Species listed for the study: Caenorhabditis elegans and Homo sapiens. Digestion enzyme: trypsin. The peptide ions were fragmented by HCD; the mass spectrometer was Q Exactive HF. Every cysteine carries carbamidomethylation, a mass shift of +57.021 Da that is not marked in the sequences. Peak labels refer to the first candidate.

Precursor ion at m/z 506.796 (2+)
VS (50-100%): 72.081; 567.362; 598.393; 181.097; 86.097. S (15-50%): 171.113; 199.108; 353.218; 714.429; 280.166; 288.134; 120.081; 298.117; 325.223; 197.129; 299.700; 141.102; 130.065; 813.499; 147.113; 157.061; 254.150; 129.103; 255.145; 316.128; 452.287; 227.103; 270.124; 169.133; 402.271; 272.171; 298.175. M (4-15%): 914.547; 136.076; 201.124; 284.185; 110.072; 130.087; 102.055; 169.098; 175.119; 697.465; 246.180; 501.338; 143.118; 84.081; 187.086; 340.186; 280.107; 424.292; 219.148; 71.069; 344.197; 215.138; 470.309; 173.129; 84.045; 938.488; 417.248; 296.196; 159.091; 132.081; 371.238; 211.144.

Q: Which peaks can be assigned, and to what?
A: {"147.113": "y1", "246.180": "y2", "402.271": "y4", "501.338": "y5", "598.393": "y6", "299.700": "y6^2", "697.465": "y7", "316.128": "b2", "129.103": "y1-18", "130.087": "y1-17", "298.117": "b2-18", "102.055": "a1", "288.134": "a2", "254.150": "int PVG", "296.196": "int VPV", "353.218": "int VPVG", "452.287": "int PVGVV", "72.081": "immonium V", "84.045": "immonium E-18", "84.081": "immonium K-17", "159.091": "immonium W"}

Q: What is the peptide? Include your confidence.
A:
1) EWVPVGVVK (0.99)